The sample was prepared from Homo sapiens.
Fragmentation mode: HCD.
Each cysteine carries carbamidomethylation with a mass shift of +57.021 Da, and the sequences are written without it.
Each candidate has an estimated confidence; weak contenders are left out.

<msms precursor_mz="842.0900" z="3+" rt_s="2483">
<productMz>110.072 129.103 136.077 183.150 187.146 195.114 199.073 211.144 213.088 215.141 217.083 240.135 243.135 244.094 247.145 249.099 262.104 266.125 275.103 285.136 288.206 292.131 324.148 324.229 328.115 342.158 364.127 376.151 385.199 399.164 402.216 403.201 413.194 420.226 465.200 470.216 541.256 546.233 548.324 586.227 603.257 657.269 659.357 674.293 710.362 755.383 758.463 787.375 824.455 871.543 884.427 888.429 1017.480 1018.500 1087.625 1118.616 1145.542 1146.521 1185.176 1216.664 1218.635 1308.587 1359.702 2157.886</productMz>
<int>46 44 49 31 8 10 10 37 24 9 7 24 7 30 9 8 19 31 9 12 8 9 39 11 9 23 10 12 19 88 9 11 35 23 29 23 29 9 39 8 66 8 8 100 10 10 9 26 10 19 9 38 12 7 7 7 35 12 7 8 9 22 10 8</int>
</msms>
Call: KYQKPIIQ(+0.98)SEYGAETIAGFHQD (moderate); KYQKPIIQSEYGAETIAGFHQD via the M+1 peak (very low)
The 1 Da shift has two readings: isotope or deamidation.
Source protein: Beta-glucuronidase (GUSB, P08236)
Residues: 531-552
Precursor neutral mass: 2523.248 Da
Annotation under the best match:
* 110.072 = H immonium
* 136.077 = Y immonium
* 183.150 = internal PI-CO
* 187.146 = internal TI-CO
* 199.073 = internal Q(+0.98)S-H2O
* 211.144 = internal PI
* 215.141 = internal TI
* 217.083 = internal Q(+0.98)S
* 243.135 = internal IQ(+0.98)
* 244.094 = y2-H2O
* 262.104 = y2
* 266.125 = internal HQ
* 285.136 = internal FH
* 292.131 = internal YQ
* 324.229 = internal PII
* 342.158 = internal GFH
* 399.164 = y3
* 402.216 = b3-H2O
* 403.201 = b3-NH3
* 413.194 = internal FHQ
* 420.226 = b3
* 470.216 = internal GFHQ
* 546.233 = y4
* 548.324 = b4
* 586.227 = y5-NH3
* 603.257 = y5
* 657.269 = y6-NH3
* 674.293 = y6
* 710.362 = b12-NH3^2
* 758.463 = b6
* 787.375 = y7
* 871.543 = b7
* 888.429 = y8
* 1017.480 = y9
* 1087.625 = b9
* 1145.542 = y11
* 1216.664 = b10
* 1308.587 = y12